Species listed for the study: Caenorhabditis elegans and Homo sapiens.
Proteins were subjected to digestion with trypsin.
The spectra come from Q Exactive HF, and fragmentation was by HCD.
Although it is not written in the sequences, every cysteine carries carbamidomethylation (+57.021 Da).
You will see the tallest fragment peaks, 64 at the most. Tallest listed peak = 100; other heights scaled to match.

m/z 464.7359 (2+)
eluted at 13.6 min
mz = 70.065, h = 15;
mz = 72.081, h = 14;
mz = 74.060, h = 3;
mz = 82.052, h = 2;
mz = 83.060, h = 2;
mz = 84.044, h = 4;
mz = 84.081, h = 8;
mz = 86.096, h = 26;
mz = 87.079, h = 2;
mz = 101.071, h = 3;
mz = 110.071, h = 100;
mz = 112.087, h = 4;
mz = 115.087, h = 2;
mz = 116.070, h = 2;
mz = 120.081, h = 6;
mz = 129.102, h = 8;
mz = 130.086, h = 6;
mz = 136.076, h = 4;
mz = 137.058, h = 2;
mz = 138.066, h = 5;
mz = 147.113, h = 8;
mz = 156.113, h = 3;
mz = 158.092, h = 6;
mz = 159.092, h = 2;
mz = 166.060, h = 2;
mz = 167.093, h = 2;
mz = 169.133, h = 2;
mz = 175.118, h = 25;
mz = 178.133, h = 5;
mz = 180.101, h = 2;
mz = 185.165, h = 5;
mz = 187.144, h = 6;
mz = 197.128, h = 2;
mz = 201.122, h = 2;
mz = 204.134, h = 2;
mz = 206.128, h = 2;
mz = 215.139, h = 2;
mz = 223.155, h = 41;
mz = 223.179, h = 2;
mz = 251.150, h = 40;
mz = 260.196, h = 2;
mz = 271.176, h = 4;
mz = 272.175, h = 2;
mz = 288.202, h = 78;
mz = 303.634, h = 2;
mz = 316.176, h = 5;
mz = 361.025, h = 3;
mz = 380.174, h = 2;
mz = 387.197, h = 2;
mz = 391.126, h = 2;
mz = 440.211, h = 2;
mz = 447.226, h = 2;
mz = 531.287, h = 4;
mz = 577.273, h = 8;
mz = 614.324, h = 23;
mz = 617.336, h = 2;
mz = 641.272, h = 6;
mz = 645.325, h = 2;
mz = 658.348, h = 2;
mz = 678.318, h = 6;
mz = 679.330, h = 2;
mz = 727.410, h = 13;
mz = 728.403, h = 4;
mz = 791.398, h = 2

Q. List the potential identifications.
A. HLM[+15.9949]QDLR (prob. 0.99)

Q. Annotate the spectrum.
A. y1 = 175.118; y2 = 288.202; y4 = 531.287; y5 = 678.318; y6 = 791.398; b2 = 251.150; b5 = 641.272; y1-NH3 = 158.092; y2-NH3 = 271.176; y5-CH4SO = 614.324; y6-CH4SO = 727.410; y6-H2O++ = 387.197; b3-H2O = 380.174; b5-CH4SO = 577.273; a2 = 223.155; int M[+15.9949]QD = 391.126; immonium Q-NH3 = 84.044; immonium L/I = 86.096; immonium Q = 101.071; immonium H = 110.071; immonium R-NH3 = 112.087